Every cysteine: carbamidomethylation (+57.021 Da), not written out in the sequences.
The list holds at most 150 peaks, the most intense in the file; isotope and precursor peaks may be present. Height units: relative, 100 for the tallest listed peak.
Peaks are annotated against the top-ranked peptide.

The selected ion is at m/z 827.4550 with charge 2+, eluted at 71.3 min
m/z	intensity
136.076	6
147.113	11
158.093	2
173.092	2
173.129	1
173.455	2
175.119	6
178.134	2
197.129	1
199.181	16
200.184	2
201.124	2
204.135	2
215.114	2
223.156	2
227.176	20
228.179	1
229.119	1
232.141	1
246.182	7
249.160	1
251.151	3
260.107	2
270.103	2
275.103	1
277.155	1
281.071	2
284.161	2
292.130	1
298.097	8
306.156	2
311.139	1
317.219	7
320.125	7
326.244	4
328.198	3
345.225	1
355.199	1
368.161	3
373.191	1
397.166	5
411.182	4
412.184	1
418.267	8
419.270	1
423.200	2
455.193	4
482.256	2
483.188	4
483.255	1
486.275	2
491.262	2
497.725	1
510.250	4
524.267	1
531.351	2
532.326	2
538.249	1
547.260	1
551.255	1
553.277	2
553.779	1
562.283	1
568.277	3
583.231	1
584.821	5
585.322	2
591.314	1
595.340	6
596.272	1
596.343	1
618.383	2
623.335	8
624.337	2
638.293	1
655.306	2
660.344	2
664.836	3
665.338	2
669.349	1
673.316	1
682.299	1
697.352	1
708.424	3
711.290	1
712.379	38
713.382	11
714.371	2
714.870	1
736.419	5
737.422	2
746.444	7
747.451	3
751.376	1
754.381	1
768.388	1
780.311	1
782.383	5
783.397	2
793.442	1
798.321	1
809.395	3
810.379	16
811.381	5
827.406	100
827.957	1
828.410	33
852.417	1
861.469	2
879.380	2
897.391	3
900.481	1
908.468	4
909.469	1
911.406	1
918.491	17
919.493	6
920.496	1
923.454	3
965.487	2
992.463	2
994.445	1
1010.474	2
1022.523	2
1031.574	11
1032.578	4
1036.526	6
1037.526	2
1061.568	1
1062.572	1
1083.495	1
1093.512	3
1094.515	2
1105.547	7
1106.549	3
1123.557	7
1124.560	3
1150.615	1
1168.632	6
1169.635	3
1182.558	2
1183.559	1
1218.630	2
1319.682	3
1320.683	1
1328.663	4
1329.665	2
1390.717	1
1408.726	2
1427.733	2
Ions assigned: 147.113 -> y1 +K; 246.182 -> y2 +V; 317.219 -> y3 +A; 418.267 -> y4 +T; 531.351 -> y5 +I; 618.383 -> y6 +S; 746.444 -> y8 +GA; 861.469 -> y9 +N(+0.98); 918.491 -> y10 +G; 1031.574 -> y11 +L; 1168.632 -> y12 +H; 584.821 -> y12++; 1328.663 -> y13 +C; 664.836 -> y13++; 1427.733 -> y14 +V; 714.371 -> y14++; 227.176 -> b2 +II; 326.244 -> b3 +V; 486.275 -> b4 +C; 623.335 -> b5 +H; 736.419 -> b6 +L; 793.442 -> b7 +G; 908.468 -> b8 +N(+0.98); 965.487 -> b9 +G; 1036.526 -> b10 +A; 1123.557 -> b11 +S; 562.283 -> b11++; 669.349 -> b13++ +IT; 1408.726 -> b14 +A; 900.481 -> y10-H2O; 1150.615 -> y12-H2O; 510.250 -> b10-NH3++; 1105.547 -> b11-H2O; 553.277 -> b11-H2O++; 1218.630 -> b12-H2O; 1319.682 -> b13-H2O; 660.344 -> b13-H2O++; 1390.717 -> b14-H2O; 199.181 -> a2; 595.340 -> a5; 708.424 -> a6; 173.092 -> internal-TA; 173.129 -> internal-SI-CO; 201.124 -> internal-SI; 223.156 -> internal-HL-CO; 251.151 -> internal-HL; 260.107 -> internal-VC; 270.103 -> internal-CH-CO; 298.097 -> internal-CH; 373.191 -> internal-IVC; 397.166 -> internal-VCH; 411.182 -> internal-CHL; 423.200 -> internal-HLGN(+0.98); 200.184 -> a2 isotope; 228.179 -> b2 isotope; 412.184 -> internal-CHL isotope; 419.270 -> y4 isotope; 553.779 -> b11-H2O++ isotope; 585.322 -> y12++ isotope; 596.343 -> a5 isotope; 624.337 -> b5 isotope; 665.338 -> y13++ isotope; 714.870 -> y14++ isotope; 737.422 -> b6 isotope; 747.451 -> y8 isotope; 909.469 -> b8 isotope; 919.493 -> y10 isotope; 920.496 -> y10 2nd isotope; 1032.578 -> y11 isotope; 1037.526 -> b10 isotope; 1106.549 -> b11-H2O isotope; 1124.560 -> b11 isotope; 1169.635 -> y12 isotope; 1320.683 -> b13-H2O isotope; 1329.665 -> y13 isotope
Assignment: IIVCHLGN(+0.98)GASITAVK [0.99]
Modifications: deamidation on N8; Explained intensity: 46%; Bonds covered: 14 of 15; Source protein: Acetate kinase (ackA, Q8RED7); Position in protein: 204-219; Order taken from the database: none

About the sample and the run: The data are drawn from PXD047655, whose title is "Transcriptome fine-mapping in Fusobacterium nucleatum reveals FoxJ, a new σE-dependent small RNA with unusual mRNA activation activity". The sample comes from Fusobacterium nucleatum subsp. nucleatum ATCC 23726. Sample details: strain: ATCC 23726; material: cells; genome: NZ_CP028109.1. Protein cleavage by trypsin. Fragmentation by HCD; spectra measured on Orbitrap Fusion.